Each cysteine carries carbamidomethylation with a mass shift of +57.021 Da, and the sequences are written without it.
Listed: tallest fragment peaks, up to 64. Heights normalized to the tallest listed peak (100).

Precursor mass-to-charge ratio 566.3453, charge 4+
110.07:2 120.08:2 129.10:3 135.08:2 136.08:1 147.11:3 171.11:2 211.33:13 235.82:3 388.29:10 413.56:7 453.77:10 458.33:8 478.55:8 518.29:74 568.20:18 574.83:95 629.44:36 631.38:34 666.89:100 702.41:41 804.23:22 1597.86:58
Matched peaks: 147.11 y1+ +K | 388.29 y3+ +LK | 629.44 y6+ +AAV | 453.77 b8++ | 518.29 b9++ +E | 574.83 b10++ +L | 631.38 b11++ +I | 666.89 b12++ +A | 702.41 b13++ +A | 129.10 y1-H2O+ | 171.11 int VA | 110.07 immonium H | 120.08 immonium F
Potential peptides:
1) AILRFPAHELIAAMVAAVLKK 90%
PTMs: none | Monoisotopic mass: 2261.3446 Da | Explained intensity: 74% | Bond coverage: 9 of 20 | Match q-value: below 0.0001 | Observed mass: 2261.352 Da

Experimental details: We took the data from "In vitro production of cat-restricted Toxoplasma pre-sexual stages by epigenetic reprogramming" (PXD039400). The study covers Homo sapiens and Toxoplasma gondii RH. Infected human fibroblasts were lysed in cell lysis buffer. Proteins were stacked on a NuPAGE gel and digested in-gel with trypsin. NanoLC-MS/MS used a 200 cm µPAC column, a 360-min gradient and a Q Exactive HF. Proteins were subjected to digestion with trypsin. Which instrument? Q Exactive HF.